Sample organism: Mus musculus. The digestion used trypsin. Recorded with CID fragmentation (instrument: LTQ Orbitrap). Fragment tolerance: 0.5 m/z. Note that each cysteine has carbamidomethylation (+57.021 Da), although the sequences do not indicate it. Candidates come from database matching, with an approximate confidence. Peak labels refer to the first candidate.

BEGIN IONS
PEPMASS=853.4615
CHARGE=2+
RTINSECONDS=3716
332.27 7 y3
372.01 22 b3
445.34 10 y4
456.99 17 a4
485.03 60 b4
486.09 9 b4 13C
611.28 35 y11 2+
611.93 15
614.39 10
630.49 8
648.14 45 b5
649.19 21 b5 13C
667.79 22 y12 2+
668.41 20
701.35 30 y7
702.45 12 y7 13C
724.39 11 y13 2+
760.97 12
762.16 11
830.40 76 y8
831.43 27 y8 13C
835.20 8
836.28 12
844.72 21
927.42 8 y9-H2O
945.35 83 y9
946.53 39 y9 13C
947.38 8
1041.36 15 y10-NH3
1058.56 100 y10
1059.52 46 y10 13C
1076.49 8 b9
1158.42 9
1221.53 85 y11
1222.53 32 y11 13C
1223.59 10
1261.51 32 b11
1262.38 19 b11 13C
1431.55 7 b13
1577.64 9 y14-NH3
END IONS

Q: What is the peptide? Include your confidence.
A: {"[-17.0265]-QFLLYLDEANALGKK": "very strong, 99%"}

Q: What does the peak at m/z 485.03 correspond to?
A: That peak, m/z 485.03, is b4: the first 4 residues (QFLL), charge 1+.

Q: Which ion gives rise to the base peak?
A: It is y10 at m/z 1058.56: the last 10 residues (LDEANALGKK), charge 1+.

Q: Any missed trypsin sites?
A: 1, namely after K14.